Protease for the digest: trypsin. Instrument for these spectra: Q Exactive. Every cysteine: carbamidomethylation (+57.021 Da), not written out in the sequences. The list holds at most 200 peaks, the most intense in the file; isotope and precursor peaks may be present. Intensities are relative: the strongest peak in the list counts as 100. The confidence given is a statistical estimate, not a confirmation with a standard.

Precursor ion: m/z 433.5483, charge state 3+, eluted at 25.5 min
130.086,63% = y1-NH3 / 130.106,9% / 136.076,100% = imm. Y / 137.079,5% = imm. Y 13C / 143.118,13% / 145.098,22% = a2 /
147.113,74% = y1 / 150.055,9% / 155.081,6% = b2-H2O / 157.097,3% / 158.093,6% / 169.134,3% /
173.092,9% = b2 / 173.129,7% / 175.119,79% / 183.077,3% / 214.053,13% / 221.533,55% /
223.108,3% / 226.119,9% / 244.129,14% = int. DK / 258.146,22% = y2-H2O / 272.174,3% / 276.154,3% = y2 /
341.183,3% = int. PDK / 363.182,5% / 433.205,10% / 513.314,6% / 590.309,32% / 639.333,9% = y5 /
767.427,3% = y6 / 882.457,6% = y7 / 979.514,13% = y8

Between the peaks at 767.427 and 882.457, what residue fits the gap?
Gap 115.030: aspartate (D), residue mass 115.027.

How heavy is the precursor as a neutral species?
In daltons, 1297.623, from (m/z − 1.00728) × 3.

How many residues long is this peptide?
11 residues.

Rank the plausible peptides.
ATM(ox)PDKSYLEK, probability 99%